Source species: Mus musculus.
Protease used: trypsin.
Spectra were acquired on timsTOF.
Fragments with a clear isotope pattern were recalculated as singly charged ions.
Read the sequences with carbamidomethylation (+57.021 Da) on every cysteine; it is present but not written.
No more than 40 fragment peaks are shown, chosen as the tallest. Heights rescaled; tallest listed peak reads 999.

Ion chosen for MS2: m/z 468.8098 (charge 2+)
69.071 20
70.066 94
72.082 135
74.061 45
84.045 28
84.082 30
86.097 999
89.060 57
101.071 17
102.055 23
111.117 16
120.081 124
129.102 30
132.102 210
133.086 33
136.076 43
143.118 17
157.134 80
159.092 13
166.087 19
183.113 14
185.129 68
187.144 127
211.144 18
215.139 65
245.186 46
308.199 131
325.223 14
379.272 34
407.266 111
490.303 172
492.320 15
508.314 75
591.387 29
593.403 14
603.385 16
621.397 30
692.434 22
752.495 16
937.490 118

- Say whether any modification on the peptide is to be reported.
  None to report.

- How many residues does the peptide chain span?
  Residues: 9.

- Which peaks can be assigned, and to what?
  132.102 [y1]; 245.186 [y2]; 752.495 [y7]; 185.129 [b2]; 492.320 [b5]; 591.387 [b6]; 692.434 [b7]; 157.134 [a2]; 187.144 [internal TL-28]; 211.144 [internal PL]; 215.139 [internal TL]; 308.199 [internal PPL]; 407.266 [internal PPLV]; 508.314 [internal PPLVT]; 621.397 [internal PPLVTL]; 70.066 [immonium P]; 72.082 [immonium V]; 74.061 [immonium T]; 86.097 [immonium L/I]

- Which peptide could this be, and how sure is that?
  LAPPLVTLL
Confidence in the match: 0.98

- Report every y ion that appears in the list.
  y1, y2 and y7.

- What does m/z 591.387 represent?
  The identity of the m/z 591.387 peak is b6: the first 6 residues (LAPPLV), charge 1+.